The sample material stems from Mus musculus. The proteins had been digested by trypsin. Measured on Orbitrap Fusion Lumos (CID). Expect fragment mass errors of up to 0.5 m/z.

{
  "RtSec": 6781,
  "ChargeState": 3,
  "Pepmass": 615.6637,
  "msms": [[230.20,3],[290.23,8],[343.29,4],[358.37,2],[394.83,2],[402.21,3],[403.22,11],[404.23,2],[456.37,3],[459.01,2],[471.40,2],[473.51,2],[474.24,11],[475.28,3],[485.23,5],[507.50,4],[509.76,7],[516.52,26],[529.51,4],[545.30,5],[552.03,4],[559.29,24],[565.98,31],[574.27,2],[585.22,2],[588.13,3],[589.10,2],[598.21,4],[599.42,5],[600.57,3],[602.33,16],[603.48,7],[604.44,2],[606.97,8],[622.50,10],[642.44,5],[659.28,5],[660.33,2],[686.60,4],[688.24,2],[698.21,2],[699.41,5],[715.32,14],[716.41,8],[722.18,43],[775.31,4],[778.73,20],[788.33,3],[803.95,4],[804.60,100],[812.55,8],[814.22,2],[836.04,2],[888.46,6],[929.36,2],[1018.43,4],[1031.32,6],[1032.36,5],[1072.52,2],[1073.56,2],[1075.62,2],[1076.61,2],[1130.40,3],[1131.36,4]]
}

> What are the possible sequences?
[TMT6plex]-LQGMEQDVLQAIDR 0.99

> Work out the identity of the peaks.
290.23 -> y2, 343.29 -> b1, 403.22 -> y3, 404.23 -> y3+i, 474.24 -> y4, 475.28 -> y4+i, 516.52 -> b7^2, 529.51 -> y9^2, 565.98 -> b8^2, 602.33 -> y5, 603.48 -> y5+i, 622.50 -> b9^2, 715.32 -> y6, 716.41 -> y6+i, 722.18 -> b11^2, 778.73 -> b12^2, 788.33 -> b5, 836.04 -> b13^2, 1130.40 -> b8

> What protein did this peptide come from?
NCK-interacting protein with SH3 domain (Nckipsd, Q9ESJ4), residues 56 to 69.

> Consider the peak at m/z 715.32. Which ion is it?
What appears at m/z 715.32 is y6, namely the last 6 residues (LQAIDR), charge 1+.

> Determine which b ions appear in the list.
b1, b5, b7, b8, b9, b11, b12 and b13.

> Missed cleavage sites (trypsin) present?
No site was missed.